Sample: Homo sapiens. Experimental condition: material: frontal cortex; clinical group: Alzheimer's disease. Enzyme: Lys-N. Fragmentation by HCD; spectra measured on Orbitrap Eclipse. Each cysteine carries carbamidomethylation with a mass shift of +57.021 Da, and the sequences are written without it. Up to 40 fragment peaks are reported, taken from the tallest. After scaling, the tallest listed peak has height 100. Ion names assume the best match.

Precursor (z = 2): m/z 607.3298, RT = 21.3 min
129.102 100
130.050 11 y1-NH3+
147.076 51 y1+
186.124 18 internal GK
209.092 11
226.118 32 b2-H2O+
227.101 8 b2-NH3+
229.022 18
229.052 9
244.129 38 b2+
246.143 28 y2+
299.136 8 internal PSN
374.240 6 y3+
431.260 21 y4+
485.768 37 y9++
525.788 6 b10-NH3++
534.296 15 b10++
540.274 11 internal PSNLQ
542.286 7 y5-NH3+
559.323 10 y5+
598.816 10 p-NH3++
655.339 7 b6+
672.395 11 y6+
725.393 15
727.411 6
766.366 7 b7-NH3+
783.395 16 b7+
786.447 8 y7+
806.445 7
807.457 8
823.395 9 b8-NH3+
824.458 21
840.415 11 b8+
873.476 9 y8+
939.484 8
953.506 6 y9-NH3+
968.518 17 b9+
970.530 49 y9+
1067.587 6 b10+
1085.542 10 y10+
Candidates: {"KDPSNLQGKVQ": "firm"}
Modifications: none
Theoretical neutral mass: 1212.6463 Da
Intensity explained: 70%
Bond coverage: 10 of 10
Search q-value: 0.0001
Organism: Homo sapiens
Order not shown by the fragments: none